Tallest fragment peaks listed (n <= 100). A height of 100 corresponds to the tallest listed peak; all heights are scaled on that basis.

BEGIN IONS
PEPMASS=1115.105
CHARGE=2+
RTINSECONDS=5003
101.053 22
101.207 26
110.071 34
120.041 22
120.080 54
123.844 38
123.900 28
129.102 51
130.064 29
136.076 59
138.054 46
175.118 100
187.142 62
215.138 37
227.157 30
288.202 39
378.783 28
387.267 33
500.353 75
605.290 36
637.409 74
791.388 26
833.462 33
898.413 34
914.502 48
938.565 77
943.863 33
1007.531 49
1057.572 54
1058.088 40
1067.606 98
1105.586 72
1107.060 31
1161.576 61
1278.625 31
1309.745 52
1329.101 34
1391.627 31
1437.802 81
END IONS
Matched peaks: y1 +R at 175.118 | y2 +L at 288.202 | y3 +V at 387.267 | y4 +L at 500.353 | y5 +H at 637.409 | y8 +STL at 938.565 | y9 +E at 1067.606 | y10 +K(gg) at 1309.745 | y11 +Q at 1437.802 | y13^2 +DI at 833.462 | b2 +TL at 215.138 | a2 at 187.142 | immonium H at 110.071 | immonium Y at 136.076
Sequences that fit: {"TLADYDIQK(gg)ESTLHLVLR": "probable"}
PTMs: a diglycine remnant of ubiquitin on K9 | Molecular formula: C98H161N27O32 | Share of listed intensity explained: 47%

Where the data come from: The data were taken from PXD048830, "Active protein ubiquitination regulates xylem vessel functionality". The origin of the sample is Arabidopsis thaliana. Sample details: material: seedling; treatment: dexamethasone (DEX); dose: 10 uM; time: 6 h; medium: Murashige and Skoog medium; extract: ubiquitin remnant (K-ε-GG) peptide immunoprecipitation. The proteins underwent trypsin digestion. The fragmentation method was HCD, and the measurements were made on Q Exactive Plus.